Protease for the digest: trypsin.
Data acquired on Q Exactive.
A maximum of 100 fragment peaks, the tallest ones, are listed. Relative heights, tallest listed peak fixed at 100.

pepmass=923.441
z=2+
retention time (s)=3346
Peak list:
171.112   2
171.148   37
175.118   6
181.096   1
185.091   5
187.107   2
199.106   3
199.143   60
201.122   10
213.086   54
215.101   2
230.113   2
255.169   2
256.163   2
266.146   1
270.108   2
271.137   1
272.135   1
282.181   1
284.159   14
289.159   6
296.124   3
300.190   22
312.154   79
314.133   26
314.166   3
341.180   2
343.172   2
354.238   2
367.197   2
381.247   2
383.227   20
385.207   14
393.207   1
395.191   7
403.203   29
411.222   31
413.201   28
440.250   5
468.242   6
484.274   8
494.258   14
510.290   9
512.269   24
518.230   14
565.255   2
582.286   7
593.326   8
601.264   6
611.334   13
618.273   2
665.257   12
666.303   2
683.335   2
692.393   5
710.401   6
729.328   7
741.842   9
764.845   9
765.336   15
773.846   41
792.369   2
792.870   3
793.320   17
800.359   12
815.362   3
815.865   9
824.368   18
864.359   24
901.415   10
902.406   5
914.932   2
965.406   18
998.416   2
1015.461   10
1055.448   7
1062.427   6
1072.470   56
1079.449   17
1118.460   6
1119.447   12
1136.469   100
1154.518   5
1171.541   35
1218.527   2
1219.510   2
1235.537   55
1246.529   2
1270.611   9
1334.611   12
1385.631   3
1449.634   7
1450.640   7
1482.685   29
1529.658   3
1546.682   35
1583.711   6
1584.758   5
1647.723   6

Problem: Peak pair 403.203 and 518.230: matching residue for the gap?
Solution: Between the peaks lies a gap of 115.027, matching aspartate (D), for which the residue mass is 115.027.

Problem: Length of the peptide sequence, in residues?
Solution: 17 residues in total.

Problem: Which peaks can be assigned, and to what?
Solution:
1136.469  y10
312.154  internal-PDV
199.143  b2
1072.470  y10-64
1235.537  y11
213.086  internal-PD
773.846  y14^2
171.148  a2
1546.682  y14
1171.541  y11-64
411.222  internal-PDVV
403.203  y3
1482.685  y14-64
413.201  internal-VTPD
314.133  internal-TPD
864.359  y7
512.269  b5
300.190  b3
965.406  y8
824.368  y15^2
793.320  y6
1079.449  y9
765.336  y14-17^2
518.230  y4
494.258  b5-18
611.334  b6
800.359  y7-64
665.257  y5
1334.611  y12
1119.447  y10-17
201.122  internal-VT
764.845  y14-18^2
741.842  y14-64^2
1270.611  y12-64
593.326  b6-18
484.274  a5
1450.640  y13 isotope
729.328  y6-64
582.286  internal-PDVVGN
1449.634  y13
175.118  y1
1647.723  y15
289.159  y2
468.242  internal-PDVVG
601.264  y5-64
1062.427  y9-17
1118.460  y10-18
710.401  b7
185.091  internal-PD-28
692.393  b7-18
296.124  internal-TPD-18
792.870  y15-64^2 isotope
1385.631  y13-64
199.106  internal-TP
1529.658  y14-17
815.362  y15-18^2
792.369  y15-64^2
187.107  internal-DV-28
914.932  parent-17^2
256.163  internal-VVG
171.112  internal-TP-28
618.273  y11^2
215.101  internal-DV
181.096  internal-TP-18
282.181  b3-18
272.135  y2-17
271.137  internal-VGN

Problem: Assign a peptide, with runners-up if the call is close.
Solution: VVTPDVVGNTAQM[Oxidation]DNNR, secure

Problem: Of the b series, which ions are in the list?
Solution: b2, b3, b5, b6 and b7.

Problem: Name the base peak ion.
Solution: That's y10 at m/z 1136.469, in other words the last 10 residues (GNTAQMDNNR), charge 1+.

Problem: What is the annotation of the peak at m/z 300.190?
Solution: The peak at m/z 300.190 is assigned to b3, which represents the first 3 residues (VVT), charge 1+.